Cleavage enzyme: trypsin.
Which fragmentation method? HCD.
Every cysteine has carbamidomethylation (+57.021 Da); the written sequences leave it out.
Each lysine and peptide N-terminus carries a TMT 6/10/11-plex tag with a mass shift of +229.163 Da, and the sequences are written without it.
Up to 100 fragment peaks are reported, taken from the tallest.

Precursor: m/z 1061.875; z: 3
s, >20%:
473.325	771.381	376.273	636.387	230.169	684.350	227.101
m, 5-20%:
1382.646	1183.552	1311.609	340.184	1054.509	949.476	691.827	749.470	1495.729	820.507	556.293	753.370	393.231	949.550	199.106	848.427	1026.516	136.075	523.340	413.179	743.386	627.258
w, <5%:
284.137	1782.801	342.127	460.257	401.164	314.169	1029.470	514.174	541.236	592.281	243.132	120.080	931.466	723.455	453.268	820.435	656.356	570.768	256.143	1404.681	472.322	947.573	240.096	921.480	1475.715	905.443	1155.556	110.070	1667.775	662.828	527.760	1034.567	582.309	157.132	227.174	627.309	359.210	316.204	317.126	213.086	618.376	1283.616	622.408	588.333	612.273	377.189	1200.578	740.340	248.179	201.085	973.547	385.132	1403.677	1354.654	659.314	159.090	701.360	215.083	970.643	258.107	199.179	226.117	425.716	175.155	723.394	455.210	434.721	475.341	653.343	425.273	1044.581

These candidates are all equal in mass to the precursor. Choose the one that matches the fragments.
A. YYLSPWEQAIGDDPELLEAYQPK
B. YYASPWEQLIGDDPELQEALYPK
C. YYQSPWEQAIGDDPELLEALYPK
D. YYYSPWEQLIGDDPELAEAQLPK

The answer is C, YYQSPWEQAIGDDPELLEALYPK. The counts of b and y ions that match are 4 for A, 8 for B, 17 for C and 4 for D.

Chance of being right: 99%
Marked peaks: imm(Y) 136.075 | imm(W) 159.090 | internal PE-CO 199.106 | internal LL-CO 199.179 | internal EA 201.085 | internal DP 213.086 | internal PE 227.101 | internal LL 227.174 | whole tag 230.169 | internal EQ-H2O 240.096 | internal EL 243.132 | internal PW-CO 256.143 | internal EQ 258.107 | internal PW 284.137 | internal LEA 314.169 | internal PEL 340.184 | internal DPE 342.127 | y1 376.273 | internal GDDP 385.132 | b1 393.231 | internal IGDD 401.164 | internal PWE 413.179 | internal PELL 453.268 | internal DPEL 455.210 | y2 473.325 | internal PWEQ 541.236 | b2 556.293 | internal PELLE 582.309 | internal PWEQA 612.273 | y3-H2O 618.376 | y3 636.387 | internal PELLEA 653.343 | a3 656.356 | b3 684.350 | a4 743.386 | y4 749.470 | b4-H2O 753.370 | b4 771.381 | y5 820.507 | y6 949.550 | a6 1026.516 | b6 1054.509 | a7 1155.556 | b7 1183.552 | a8 1283.616 | b8 1311.609 | a9 1354.654 | b9 1382.646 | b10 1495.729 | b12 1667.775 | b13 1782.801